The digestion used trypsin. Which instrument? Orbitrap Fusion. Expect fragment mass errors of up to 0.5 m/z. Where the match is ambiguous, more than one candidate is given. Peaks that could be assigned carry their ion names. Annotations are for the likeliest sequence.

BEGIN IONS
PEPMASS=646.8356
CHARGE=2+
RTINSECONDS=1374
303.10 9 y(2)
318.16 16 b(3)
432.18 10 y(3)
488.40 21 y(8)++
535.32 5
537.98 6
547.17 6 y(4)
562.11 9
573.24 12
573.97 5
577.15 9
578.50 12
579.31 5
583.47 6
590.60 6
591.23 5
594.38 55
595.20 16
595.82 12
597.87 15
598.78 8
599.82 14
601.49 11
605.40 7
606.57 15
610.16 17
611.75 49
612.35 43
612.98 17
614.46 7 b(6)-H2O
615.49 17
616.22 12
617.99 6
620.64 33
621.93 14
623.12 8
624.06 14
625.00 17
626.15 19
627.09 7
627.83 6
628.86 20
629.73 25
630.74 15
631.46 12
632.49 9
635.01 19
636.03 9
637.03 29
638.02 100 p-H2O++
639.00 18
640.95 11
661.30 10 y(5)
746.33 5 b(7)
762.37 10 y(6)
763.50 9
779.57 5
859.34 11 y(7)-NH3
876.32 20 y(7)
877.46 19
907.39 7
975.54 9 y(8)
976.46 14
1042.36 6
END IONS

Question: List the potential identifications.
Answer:
#1 FGIVNTNDEKR, probability 99%

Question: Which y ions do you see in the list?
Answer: y2, y3, y4, y5, y6, y7 and y8.

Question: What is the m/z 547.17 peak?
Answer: mz=547.17; ion=y(4); description=the last 4 residues (DEKR), charge 1+